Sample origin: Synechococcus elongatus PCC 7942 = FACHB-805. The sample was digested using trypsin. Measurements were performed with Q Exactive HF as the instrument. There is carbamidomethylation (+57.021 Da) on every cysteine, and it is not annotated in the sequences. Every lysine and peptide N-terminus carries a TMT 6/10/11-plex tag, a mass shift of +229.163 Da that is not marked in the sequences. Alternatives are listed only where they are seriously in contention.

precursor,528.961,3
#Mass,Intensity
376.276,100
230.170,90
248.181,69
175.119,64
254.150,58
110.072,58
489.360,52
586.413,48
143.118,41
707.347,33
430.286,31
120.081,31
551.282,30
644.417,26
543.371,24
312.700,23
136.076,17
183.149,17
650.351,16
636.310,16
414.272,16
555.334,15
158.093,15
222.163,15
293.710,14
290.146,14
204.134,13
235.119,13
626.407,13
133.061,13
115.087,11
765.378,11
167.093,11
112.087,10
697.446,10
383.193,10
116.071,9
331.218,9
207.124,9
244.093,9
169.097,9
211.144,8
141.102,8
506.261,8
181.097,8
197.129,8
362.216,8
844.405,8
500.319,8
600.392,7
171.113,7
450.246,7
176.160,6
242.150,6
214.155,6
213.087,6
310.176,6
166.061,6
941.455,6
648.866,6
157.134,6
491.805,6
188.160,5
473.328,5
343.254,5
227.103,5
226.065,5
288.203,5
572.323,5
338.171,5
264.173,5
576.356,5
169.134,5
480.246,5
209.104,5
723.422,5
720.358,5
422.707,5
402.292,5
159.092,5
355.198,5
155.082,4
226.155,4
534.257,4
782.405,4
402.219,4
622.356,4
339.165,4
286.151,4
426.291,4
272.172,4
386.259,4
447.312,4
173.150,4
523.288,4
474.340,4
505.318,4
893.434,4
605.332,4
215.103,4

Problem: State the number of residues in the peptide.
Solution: Number of residues: 12.

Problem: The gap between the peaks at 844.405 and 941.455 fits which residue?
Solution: A gap of 97.050 fits proline (P), residue mass 97.053.

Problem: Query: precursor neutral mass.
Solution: A neutral mass of 1583.861 Da follows from (m/z − 1.00728) × 3.

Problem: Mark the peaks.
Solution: y1 at 175.12 | y3 at 450.25 | y4^2 at 290.15 | y5 at 636.31 | y6 at 707.35 | y7 at 844.41 | y7^2 at 422.71 | y8 at 941.46 | b1 at 331.22 | b2 at 430.29 | b3 at 543.37 | b4 at 644.42 | y1-NH3 at 158.09 | y2-NH3 at 286.15 | b4-H2O at 626.41 | a2 at 402.29 | p-NH3^3 at 523.29 | imm(H) at 110.07 | imm(R-NH3) at 112.09 | imm(F) at 120.08 | intact tag at 230.17

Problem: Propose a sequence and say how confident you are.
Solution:
* TVITPHAGEFQR | 0.99